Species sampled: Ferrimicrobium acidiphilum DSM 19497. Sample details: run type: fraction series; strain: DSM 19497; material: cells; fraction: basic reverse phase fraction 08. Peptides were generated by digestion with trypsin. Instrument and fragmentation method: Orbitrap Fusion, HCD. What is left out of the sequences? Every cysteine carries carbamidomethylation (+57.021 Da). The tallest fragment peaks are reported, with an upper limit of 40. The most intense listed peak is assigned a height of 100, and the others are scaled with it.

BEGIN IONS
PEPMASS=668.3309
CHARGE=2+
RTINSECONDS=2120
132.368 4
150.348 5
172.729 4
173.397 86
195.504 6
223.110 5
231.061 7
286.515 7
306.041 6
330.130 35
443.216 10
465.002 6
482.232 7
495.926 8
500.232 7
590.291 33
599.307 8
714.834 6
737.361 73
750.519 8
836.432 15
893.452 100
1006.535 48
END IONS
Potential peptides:
1. DDVLGVFGQTER	almost certain
Calculated mass: 1334.6466 Da
Intensity explained: 68%
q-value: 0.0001
From protein: (2E,6E)-farnesyl diphosphate synthase (FEAC_05400, A0A0D8FXC4)
Protein positions: 250-261
Species: Ferrimicrobium acidiphilum
Observed mass: 1334.647 Da
Residues the ladder does not order: G8-R12
Fragment ions: [(590.291, "y5"), (737.361, "y6"), (836.432, "y7"), (893.452, "y8"), (1006.535, "y9"), (231.061, "b2"), (330.130, "b3"), (443.216, "b4"), (500.232, "b5"), (599.307, "b6")]